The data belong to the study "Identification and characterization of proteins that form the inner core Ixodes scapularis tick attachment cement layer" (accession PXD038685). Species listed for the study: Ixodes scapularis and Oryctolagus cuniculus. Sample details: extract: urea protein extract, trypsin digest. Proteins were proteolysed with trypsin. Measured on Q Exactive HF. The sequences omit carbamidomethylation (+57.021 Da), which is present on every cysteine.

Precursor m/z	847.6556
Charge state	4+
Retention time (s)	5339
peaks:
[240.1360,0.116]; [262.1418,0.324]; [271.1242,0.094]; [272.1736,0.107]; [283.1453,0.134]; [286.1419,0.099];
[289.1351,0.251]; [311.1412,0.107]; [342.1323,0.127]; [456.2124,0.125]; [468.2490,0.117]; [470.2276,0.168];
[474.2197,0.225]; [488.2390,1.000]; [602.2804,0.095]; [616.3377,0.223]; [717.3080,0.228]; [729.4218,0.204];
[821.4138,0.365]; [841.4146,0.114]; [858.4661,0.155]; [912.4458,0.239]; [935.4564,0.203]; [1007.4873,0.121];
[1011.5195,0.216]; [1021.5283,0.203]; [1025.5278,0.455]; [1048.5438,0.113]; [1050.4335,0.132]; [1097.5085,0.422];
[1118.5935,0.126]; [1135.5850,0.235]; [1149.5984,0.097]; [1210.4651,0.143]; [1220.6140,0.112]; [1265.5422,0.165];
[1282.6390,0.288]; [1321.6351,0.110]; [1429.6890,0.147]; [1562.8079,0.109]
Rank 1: TDKEQDEGFCKPSIVSHFFNYEIKPEDK - secure
PTMs: only the fixed ones
Monoisotopic mass: 3386.5765 Da
Precursor error: +4.9 ppm
Bond coverage: 15 of 27
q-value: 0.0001
Neutral mass: 3386.593 Da
Peaks accounted for:
  488.24 y4
  1025.53 y17(2+)
  262.14 y2
  1282.64 y10
  289.14 internal CK
  1135.59 y9
  717.31 b6
  474.22 b4
  616.34 y5
  729.42 y6
  1021.53 y8
  470.23 y4-H2O
  858.47 y7
  1429.69 y11
  1210.47 b10
  1050.43 b9
  342.13 internal PED
  456.21 b4-H2O
  602.28 b5